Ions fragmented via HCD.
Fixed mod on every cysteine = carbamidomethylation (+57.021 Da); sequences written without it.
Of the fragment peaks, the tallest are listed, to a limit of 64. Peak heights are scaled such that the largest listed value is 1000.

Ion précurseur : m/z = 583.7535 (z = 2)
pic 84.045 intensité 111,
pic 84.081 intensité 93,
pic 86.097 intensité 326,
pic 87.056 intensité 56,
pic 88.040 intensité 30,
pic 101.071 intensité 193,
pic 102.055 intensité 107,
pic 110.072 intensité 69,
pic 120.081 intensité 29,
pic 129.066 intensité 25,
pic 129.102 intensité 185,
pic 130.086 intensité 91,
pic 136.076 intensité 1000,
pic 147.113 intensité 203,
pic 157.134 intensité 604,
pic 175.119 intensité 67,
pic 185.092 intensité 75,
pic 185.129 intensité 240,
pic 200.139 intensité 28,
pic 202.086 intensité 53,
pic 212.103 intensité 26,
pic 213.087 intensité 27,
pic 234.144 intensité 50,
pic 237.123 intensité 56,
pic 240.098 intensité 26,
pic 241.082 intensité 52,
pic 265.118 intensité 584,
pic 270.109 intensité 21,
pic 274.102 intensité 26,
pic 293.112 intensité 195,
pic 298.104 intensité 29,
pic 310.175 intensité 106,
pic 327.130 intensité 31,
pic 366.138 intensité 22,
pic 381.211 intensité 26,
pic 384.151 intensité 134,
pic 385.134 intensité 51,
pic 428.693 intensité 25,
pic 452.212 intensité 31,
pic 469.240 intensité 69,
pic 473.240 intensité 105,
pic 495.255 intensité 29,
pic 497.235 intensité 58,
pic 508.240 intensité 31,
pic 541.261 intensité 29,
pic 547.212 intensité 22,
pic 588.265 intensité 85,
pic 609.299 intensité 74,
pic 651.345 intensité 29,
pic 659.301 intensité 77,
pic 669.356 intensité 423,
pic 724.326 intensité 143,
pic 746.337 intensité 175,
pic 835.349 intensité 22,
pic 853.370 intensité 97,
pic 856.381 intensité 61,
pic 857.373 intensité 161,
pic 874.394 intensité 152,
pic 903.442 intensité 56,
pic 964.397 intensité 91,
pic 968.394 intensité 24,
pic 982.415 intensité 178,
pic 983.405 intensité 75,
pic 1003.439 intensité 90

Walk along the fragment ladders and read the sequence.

The 2+ precursor at m/z 583.7535 corresponds to a neutral mass of 1165.492 Da.

y series, C-terminal residue first, counted from water plus a proton (19.018):
y1 147.113: +128.095 = K
y2 310.175: +163.062 = Y
y3 473.240: +163.065 = Y
y4 588.265: +115.025 = D
y5 659.301: +71.036 = A
y6 746.337: +87.036 = S
y7 874.394: +128.057 = Q
y8 1003.439: +129.045 = E
How far from the last y ion to MH+? 163.06 = Y

The matching peptide is YEQSADYYK; 1165.493 Da is its calculated mass.

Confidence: firm, 99%
Annotation:
  147.11 y1
  310.18 y2
  473.24 y3
  588.27 y4
  659.30 y5
  746.34 y6
  874.39 y7
  1003.44 y8
  293.11 b2
  129.10 y1-H2O
  130.09 y1-NH3
  856.38 y7-H2O
  857.37 y7-NH3
  428.69 y7-H2O^2
  265.12 a2
  274.10 int(SAD)
  84.05 immonium E-H2O
  84.08 immonium K-NH3
  88.04 immonium D
  101.07 immonium Q
  102.06 immonium E
  136.08 immonium Y